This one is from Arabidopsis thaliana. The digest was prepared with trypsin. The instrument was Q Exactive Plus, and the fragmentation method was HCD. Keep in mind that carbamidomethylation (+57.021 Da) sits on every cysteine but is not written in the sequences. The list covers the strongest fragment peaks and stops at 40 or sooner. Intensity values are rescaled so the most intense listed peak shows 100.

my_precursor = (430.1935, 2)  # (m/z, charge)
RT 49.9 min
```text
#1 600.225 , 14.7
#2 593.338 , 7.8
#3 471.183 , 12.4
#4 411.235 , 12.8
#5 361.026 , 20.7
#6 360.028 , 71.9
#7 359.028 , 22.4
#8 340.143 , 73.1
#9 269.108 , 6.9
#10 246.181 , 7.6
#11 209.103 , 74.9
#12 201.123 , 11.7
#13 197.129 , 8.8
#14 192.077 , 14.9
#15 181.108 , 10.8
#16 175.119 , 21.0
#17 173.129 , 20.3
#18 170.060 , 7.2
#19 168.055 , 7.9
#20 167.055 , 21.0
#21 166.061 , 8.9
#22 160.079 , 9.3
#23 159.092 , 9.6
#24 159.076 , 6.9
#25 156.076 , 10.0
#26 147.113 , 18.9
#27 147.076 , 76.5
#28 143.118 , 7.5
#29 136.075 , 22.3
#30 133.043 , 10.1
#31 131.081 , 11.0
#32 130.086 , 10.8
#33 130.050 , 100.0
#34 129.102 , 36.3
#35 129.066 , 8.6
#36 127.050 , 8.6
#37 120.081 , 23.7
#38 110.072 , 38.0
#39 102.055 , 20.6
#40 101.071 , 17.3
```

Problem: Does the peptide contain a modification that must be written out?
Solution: Modifications to report: none.

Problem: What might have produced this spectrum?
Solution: AHMMEIQ
Confidence in the match: 0.95

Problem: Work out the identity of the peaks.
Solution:
ion	m/z
imm Q	101.07
imm E	102.06
imm H	110.07
y1-18	129.07
y1-17	130.05
y1	147.08
a2	181.11
b2	209.10
internal HM	269.11
b3	340.14
b4	471.18
b5	600.23

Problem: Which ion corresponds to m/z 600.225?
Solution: The ion observed at m/z 600.225 is b5. It represents the first 5 residues (AHMME), charge 1+.

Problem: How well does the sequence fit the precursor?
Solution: The calculated m/z is 430.1937, so the error is -0.4 ppm.